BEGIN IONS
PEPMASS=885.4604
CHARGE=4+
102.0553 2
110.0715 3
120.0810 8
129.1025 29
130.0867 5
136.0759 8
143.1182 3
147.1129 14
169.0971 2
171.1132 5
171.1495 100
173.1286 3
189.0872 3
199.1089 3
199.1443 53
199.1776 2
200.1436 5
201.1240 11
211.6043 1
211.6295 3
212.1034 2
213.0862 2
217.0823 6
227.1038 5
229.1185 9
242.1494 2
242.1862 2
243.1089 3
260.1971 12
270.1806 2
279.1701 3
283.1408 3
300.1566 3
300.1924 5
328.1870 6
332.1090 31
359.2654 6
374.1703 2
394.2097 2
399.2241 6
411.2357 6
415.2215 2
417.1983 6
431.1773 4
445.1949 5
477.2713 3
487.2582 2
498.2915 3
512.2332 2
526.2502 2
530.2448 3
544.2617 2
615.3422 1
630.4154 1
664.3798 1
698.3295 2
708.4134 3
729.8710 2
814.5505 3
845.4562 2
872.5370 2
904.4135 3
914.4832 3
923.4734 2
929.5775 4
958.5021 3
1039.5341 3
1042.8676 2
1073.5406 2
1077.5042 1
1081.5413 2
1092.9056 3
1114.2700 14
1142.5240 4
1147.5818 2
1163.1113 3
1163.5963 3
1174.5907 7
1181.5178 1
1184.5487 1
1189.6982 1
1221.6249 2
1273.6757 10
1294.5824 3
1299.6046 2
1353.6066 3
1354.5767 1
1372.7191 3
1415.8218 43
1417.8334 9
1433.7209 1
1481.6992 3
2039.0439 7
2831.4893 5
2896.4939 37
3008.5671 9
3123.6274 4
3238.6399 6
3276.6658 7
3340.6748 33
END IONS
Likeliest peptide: VVTDDIGASYYRPEM[+15.9949]PNAKPEFIDALATVVLK
Confidence: strong
Runners-up: -
Chemical formula: C160H252N38O50S | Monoisotopic mass: 3537.8065 Da | Precursor mass error: +1.7 ppm | Share of listed intensity explained: 73% | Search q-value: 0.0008 | Source protein: Coproporphyrin III ferrochelatase (cpfC, P32396) | Position in protein: 275-306 | Species: Bacillus subtilis | Observed mass: 3537.812 Da | Residues whose order the peaks leave open: G7-A8, S9-Y11, R12-K19, P20-I23, A25-L26, A27-V29
What each peak is:
Imm-E: 102.0553
Imm-F: 120.0810
y(1)-H2O: 129.1025
y(1)-NH3: 130.0867
Imm-Y: 136.0759
int(IG-CO): 143.1182
y(1): 147.1129
int(IG): 171.1132
a(2): 171.1495
int(VT-CO): 173.1286
int(TD-CO): 189.0872
int(PE-CO): 199.1089
b(2): 199.1443
int(VT): 201.1240
int(PN): 212.1034
int(TD): 217.0823
int(PE): 227.1038
int(DI): 229.1185
int(IGA): 242.1494
y(2)-H2O: 242.1862
y(2): 260.1971
int(PNA): 283.1408
int(IDA): 300.1566
b(3): 300.1924
int(TDD): 332.1090
y(3): 359.2654
int(PEF): 374.1703
int(PNAK): 411.2357
b(4): 415.2215
int(VTDD): 431.1773
int(TDDI): 445.1949
int(PEFI): 487.2582
b(5)-H2O: 512.2332
b(5): 530.2448
y(6): 630.4154
y(13)^2: 708.4134
y(8): 814.5505
y(24)^3: 923.4734
y(9): 929.5775
b(11): 1184.5487
y(13): 1415.8218
b(27)-H2O^2: 1481.6992
y(26): 2896.4939
y(30)-CH4SO: 3276.6658
y(30): 3340.6748

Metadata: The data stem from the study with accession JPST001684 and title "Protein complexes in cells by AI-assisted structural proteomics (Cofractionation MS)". The analysed material came from Bacillus subtilis subsp. subtilis str. 168. Experimental condition: strain: 168. Proteolysis: trypsin. Mass spectrometer used: Q Exactive.